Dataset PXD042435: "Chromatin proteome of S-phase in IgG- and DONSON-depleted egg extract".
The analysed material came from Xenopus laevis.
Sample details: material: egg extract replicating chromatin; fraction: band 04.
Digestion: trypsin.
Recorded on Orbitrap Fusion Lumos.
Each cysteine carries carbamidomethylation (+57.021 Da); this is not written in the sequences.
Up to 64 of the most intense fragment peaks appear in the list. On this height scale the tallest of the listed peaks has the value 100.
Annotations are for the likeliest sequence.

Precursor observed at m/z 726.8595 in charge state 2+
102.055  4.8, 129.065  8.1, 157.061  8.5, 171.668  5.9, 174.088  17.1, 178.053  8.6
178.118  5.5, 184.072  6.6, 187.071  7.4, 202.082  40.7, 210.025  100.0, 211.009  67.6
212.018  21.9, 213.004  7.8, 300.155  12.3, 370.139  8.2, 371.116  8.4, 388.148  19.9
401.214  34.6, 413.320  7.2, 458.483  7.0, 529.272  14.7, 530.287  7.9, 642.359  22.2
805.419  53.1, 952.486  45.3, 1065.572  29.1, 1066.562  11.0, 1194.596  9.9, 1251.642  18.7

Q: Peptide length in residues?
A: Length: 12 residues.

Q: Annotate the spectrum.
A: 102.055 is imm(E), 174.088 is a2, 184.072 is b2-H2O, 187.071 is int GE, 202.082 is b2, 300.155 is int GEL, 370.139 is b4-H2O, 371.116 is b4-NH3, 388.148 is b4, 401.214 is y3, 529.272 is y4, 642.359 is y5, 805.419 is y6, 952.486 is y7, 1065.572 is y8, 1251.642 is y10

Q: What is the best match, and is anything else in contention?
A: NSGELFYLQPER
Probability: 0.99

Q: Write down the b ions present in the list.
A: b2 and b4.

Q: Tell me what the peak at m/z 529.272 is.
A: m/z 529.272 is due to y4, that is, the last 4 residues (QPER), charge 1+.

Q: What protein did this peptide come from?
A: Zinc finger MYM-type protein 3 (zmym3.L, A0A1L8F6Y9), residues 1248 to 1259.

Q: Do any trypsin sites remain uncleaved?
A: Missed sites: 0.